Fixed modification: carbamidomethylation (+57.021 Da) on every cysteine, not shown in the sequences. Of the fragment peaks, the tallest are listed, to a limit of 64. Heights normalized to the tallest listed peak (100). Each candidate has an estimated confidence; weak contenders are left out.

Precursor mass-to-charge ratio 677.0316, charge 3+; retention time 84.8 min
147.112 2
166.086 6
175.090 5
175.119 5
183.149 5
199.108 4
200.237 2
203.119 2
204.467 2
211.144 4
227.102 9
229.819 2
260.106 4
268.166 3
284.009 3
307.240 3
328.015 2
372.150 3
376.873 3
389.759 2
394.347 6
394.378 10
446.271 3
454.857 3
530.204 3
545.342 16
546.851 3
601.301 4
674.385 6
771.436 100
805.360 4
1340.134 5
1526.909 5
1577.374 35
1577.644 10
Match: AMGLDIVNMTLVPEVSLAR, 90%
Mass error: -0.9 ppm
Matched intensity: 55%
Backbone bonds with an ion: 7 of 18
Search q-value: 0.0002
Taxon: Schistosoma mansoni
Neutral mass: 2028.073 Da
Peak labels:
147.112 2 unknown
166.086 6 unknown
175.090 5 a(2)
175.119 5 y(1)
183.149 5 unknown
199.108 4 PE-CO internal
200.237 2 unknown
203.119 2 unknown
204.467 2 unknown
211.144 4 unknown
227.102 9 PE internal
229.819 2 unknown
260.106 4 b(3)
268.166 3 unknown
284.009 3 unknown
307.240 3 unknown
328.015 2 unknown
372.150 3 unknown
376.873 3 unknown
389.759 2 unknown
394.347 6 unknown
394.378 10 unknown
446.271 3 y(4)
454.857 3 unknown
530.204 3 unknown
545.342 16 y(5)
546.851 3 unknown
601.301 4 b(6)
674.385 6 y(6)
771.436 100 y(7)
805.360 4 unknown
1340.134 5 unknown
1526.909 5 unknown
1577.374 35 unknown
1577.644 10 unknown

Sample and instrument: Organism(s): Schistosoma mansoni. Sample details: material: esophageal fragment; time: adult, 45 days after mouse infection. The digesting enzyme was trypsin.